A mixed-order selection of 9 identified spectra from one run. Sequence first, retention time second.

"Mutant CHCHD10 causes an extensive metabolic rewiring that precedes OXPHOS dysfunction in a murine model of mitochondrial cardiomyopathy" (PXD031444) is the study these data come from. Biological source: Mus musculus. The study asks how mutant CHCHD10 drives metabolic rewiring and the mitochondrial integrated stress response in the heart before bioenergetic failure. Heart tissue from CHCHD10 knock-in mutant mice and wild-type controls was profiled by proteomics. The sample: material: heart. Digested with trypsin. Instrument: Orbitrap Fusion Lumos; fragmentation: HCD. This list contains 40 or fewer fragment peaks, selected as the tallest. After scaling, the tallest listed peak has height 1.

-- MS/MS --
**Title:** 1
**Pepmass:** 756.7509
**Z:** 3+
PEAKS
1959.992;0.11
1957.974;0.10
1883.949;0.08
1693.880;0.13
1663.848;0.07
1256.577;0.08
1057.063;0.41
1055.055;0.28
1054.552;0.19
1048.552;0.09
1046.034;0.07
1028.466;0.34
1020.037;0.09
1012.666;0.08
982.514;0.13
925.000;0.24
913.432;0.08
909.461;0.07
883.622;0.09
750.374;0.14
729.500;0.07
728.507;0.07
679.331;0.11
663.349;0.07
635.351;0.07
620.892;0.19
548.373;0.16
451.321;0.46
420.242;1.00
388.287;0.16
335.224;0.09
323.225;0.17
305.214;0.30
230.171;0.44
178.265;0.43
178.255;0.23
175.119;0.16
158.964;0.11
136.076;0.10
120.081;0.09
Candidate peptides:
1. [TMTpro]-N[Deamidated]GWSYDVEEK[TMTpro]K[TMTpro] (99%)
Fragment assignments: 136.076 -> immonium Y, 305.214 -> tag ion, 420.242 -> b1, 451.321 -> y1, 620.892 -> y5++, 635.351 -> a3, 663.349 -> b3, 750.374 -> b4, 883.622 -> y2, 909.461 -> b10++, 913.432 -> b5, 925.000 -> y10++, 1012.666 -> y3, 1028.466 -> b6, 1256.577 -> b8
Eluted at 53.0 min

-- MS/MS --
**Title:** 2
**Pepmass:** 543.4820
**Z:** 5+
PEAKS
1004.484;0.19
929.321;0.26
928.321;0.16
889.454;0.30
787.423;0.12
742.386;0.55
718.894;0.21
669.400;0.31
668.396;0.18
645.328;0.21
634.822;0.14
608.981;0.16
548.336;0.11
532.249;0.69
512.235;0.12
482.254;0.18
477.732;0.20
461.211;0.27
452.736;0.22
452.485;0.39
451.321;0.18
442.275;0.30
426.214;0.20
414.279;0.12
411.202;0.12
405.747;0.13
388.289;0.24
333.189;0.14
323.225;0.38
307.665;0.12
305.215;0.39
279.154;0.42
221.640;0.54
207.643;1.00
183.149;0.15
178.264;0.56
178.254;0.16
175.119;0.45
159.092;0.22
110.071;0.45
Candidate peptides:
1. [TMTpro]-HN[Deamidated]GPENWHK[TMTpro]DFPIANGDR (99%)
Fragment assignments: 110.071 -> immonium H, 159.092 -> immonium W, 175.119 -> y1, 221.640 -> b1++, 279.154 -> b2++, 305.215 -> tag ion, 307.665 -> b3++, 414.279 -> a1, 442.275 -> b1, 461.211 -> y4, 477.732 -> b6++, 532.249 -> y5, 548.336 -> internal K[TMTpro]D, 608.981 -> b10+++, 645.328 -> y6, 718.894 -> y10++, 742.386 -> y7, 787.423 -> y11++, 889.454 -> y8, 1004.484 -> y9
Eluted at 46.1 min

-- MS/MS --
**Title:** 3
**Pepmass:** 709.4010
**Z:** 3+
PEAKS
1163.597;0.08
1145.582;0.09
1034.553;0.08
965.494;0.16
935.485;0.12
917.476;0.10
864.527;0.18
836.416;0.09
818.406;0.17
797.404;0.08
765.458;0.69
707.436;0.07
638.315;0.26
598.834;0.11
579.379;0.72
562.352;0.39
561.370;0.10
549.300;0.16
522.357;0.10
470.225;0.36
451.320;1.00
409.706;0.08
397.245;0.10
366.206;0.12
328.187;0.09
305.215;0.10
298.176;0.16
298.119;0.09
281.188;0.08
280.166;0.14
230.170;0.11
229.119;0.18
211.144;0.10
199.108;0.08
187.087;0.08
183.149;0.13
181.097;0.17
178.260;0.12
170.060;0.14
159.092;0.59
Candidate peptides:
1. LDVPISGDPAPTVVWQK[TMTpro] (99%)
Fragment assignments: 159.092 -> immonium W, 181.097 -> internal PT-H2O, 183.149 -> internal PI-CO, 199.108 -> internal PT, 211.144 -> internal PI, 229.119 -> b2, 280.166 -> internal PIS-H2O, 298.176 -> internal PIS, 305.215 -> tag ion, 328.187 -> b3, 397.245 -> internal VPIS, 451.320 -> y1, 470.225 -> internal PISGD, 561.370 -> y2-H2O, 562.352 -> y2-NH3, 579.379 -> y2, 765.458 -> y3, 797.404 -> b8, 864.527 -> y4, 965.494 -> b10, 1145.582 -> b12-H2O, 1163.597 -> b12
Eluted at 76.3 min

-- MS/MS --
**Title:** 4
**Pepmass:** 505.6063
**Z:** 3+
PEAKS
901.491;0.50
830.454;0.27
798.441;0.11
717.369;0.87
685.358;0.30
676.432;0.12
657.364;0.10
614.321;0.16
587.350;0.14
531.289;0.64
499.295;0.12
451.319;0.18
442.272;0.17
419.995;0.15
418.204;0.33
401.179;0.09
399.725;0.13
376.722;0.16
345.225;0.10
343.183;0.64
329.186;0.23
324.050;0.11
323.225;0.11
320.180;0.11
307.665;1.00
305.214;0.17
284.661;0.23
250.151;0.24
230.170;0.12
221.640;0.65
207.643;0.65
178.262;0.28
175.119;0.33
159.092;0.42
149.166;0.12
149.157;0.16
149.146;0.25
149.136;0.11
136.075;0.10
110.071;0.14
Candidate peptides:
1. [TMTpro]-HGN[Deamidated]ALWLNER (99%)
Fragment assignments: 110.071 -> immonium H, 159.092 -> immonium W, 175.119 -> y1, 221.640 -> b1++, 250.151 -> b2++, 305.214 -> tag ion, 307.665 -> b3++, 343.183 -> b4++, 399.725 -> b5++, 401.179 -> y3-NH3, 418.204 -> y3, 442.272 -> b1, 499.295 -> b2, 531.289 -> y4, 614.321 -> b3, 657.364 -> a4, 685.358 -> b4, 717.369 -> y5, 798.441 -> b5, 830.454 -> y6, 901.491 -> y7
Eluted at 41.0 min

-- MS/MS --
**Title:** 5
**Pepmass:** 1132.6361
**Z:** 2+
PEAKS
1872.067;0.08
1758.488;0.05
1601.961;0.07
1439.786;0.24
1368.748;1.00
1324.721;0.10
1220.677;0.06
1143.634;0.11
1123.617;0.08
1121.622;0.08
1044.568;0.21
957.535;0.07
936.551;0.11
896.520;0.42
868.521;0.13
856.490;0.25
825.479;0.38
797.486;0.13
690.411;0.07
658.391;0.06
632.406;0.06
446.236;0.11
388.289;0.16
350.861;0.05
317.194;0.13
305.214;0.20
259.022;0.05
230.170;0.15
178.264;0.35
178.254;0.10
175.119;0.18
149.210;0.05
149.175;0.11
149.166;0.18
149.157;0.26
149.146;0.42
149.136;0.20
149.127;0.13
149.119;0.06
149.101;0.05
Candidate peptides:
1. YTQK[TMTpro]APQVSTPTLVEAAR (99%)
Fragment assignments: 175.119 -> y1, 305.214 -> tag ion, 317.194 -> y3, 446.236 -> y4, 632.406 -> internal QK[TMTpro]A, 658.391 -> y6, 797.486 -> a4, 825.479 -> b4, 856.490 -> y8, 868.521 -> a5, 896.520 -> b5, 936.551 -> y15++, 957.535 -> y9, 1044.568 -> y10, 1121.622 -> b7, 1123.617 -> parent-H2O++, 1143.634 -> y11, 1368.748 -> y13, 1439.786 -> y14
Eluted at 44.2 min

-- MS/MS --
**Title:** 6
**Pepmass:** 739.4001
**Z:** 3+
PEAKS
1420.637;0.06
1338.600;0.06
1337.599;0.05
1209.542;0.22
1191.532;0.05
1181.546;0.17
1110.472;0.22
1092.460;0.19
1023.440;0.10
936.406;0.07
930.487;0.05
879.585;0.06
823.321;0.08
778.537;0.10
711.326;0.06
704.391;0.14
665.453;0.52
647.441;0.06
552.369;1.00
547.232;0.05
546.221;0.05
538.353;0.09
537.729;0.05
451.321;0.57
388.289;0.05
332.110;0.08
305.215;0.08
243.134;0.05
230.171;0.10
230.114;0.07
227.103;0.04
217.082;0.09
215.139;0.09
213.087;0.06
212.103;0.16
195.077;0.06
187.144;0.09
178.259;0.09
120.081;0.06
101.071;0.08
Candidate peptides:
1. TDDYGRDLSSVQTLLTK[TMTpro] (99%)
Fragment assignments: 101.071 -> immonium Q, 187.144 -> internal TL-CO, 212.103 -> internal QT-H2O, 215.139 -> internal TL, 217.082 -> b2, 230.114 -> internal QT, 305.215 -> tag ion, 332.110 -> b3, 451.321 -> y1, 547.232 -> b10-NH3++, 552.369 -> y2, 647.441 -> y3-H2O, 665.453 -> y3, 778.537 -> y4, 823.321 -> b7, 879.585 -> y5, 936.406 -> b8, 1023.440 -> b9, 1092.460 -> b10-H2O, 1110.472 -> b10, 1181.546 -> a11, 1191.532 -> b11-H2O, 1209.542 -> b11, 1337.599 -> b12, 1338.600 -> b12 isotope, 1420.637 -> b13-H2O
Eluted at 72.6 min

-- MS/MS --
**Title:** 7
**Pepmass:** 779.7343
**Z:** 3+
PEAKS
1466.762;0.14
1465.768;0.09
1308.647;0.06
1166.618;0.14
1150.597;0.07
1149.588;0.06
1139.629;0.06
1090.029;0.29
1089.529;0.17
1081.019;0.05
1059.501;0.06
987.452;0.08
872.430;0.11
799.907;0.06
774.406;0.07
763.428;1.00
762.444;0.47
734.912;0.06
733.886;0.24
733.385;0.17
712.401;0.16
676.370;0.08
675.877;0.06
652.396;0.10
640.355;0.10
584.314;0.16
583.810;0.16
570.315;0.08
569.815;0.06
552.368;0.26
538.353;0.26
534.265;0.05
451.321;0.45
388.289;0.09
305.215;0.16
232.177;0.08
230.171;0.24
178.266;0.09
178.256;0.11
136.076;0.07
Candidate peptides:
1. [TMTpro]-LRENYGELADC[Carbamidomethyl]C[Carbamidomethyl]TK[TMTpro] (99%)
Fragment assignments: 136.076 -> immonium Y, 305.215 -> tag ion, 451.321 -> y1, 552.368 -> y2, 583.810 -> b7++, 584.314 -> b7++ isotope, 640.355 -> b8++, 675.877 -> b9++, 712.401 -> y3, 733.385 -> b10++, 733.886 -> b10++ isotope, 872.430 -> y4, 987.452 -> y5, 1149.588 -> b7-NH3, 1150.597 -> b7-NH3 isotope, 1166.618 -> b7, 1465.768 -> b10, 1466.762 -> b10 isotope
Eluted at 44.3 min

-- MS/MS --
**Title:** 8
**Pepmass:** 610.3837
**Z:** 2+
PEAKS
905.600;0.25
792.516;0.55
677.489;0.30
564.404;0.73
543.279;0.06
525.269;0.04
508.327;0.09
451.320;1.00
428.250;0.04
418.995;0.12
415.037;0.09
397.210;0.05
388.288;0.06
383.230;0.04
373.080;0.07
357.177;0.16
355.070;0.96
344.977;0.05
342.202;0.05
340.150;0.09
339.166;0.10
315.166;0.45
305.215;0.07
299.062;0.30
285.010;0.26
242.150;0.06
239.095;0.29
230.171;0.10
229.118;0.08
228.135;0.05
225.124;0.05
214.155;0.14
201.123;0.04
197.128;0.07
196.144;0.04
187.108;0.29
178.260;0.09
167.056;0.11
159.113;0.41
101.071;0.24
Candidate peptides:
1. SVQIDLLK[TMTpro] (99%)
Fragment assignments: 101.071 -> immonium Q, 159.113 -> a2, 187.108 -> b2, 201.123 -> internal ID-CO, 214.155 -> internal QI-CO, 228.135 -> internal VQ, 229.118 -> internal ID, 242.150 -> internal QI, 305.215 -> tag ion, 315.166 -> b3, 342.202 -> internal IDL, 357.177 -> internal QID, 428.250 -> b4, 451.320 -> y1, 508.327 -> y6-H2O++, 525.269 -> b5-H2O, 543.279 -> b5, 564.404 -> y2, 677.489 -> y3, 792.516 -> y4, 905.600 -> y5
Eluted at 61.3 min

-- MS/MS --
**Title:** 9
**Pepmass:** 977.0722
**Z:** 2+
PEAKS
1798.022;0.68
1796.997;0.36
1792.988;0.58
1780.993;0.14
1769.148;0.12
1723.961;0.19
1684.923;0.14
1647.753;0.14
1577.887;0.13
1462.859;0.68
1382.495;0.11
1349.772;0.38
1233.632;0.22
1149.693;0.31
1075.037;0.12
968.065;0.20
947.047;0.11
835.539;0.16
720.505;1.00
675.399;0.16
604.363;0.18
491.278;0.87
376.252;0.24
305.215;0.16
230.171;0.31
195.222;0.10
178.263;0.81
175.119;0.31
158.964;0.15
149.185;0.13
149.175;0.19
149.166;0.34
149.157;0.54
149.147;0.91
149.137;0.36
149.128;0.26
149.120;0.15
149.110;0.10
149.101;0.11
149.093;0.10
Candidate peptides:
1. [TMTpro]-ADIAESQVN[Deamidated]K[TMTpro]LR (99%)
Fragment assignments: 175.119 -> y1, 305.215 -> tag ion, 376.252 -> b1, 491.278 -> b2, 604.363 -> b3, 675.399 -> b4, 720.505 -> y3, 835.539 -> y4, 968.065 -> parent-H2O++, 1149.693 -> y7, 1233.632 -> b9, 1349.772 -> y9, 1462.859 -> y10, 1577.887 -> y11
Eluted at 48.2 min